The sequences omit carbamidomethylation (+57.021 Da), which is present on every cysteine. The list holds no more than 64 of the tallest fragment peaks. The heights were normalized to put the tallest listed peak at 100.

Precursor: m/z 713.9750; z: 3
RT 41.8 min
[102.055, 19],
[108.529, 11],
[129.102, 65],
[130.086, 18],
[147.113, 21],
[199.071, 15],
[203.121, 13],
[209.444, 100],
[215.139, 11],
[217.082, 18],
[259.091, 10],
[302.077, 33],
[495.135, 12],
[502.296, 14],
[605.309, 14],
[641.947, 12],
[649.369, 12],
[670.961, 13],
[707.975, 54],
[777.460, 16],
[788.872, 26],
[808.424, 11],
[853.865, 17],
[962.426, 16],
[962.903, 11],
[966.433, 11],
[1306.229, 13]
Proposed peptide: ESSMEDHDSSEEKFQNLK
Match confidence: 90%
Mods: none; Formula: C87H134N24O37S; Theoretical neutral mass: 2138.9062 Da; Error: -1.4 ppm; Share of listed intensity explained: 58%; Bond coverage: 8 of 17; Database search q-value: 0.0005; Observed mass: 2138.903 Da; Order not shown by the fragments: S3-E5, D6-D8, S9-E12, Q15-L17
Ion assignments: 129.102 y1-18 | 707.975 p-18(3+) | 788.872 y13(2+) | 147.113 y1 | 102.055 a1 | 217.082 b2 | 130.086 y1-17 | 962.426 y16(2+) | 777.460 y6 | 199.071 b2-18 | 502.296 y4 | 605.309 y10(2+) | 670.961 y17(3+) | 641.947 y16(3+) | 649.369 y5 | 259.091 int EE

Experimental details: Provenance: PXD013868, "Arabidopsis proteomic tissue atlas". The sample analysed here came from Arabidopsis thaliana. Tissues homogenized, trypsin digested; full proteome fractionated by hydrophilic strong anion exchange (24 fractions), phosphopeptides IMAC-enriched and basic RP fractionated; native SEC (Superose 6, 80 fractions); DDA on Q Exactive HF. Sample details: strain: Columbia-0; genotype: wild type. Proteolysis: trypsin. MS instrument: Q Exactive HF | fragmentation: HCD.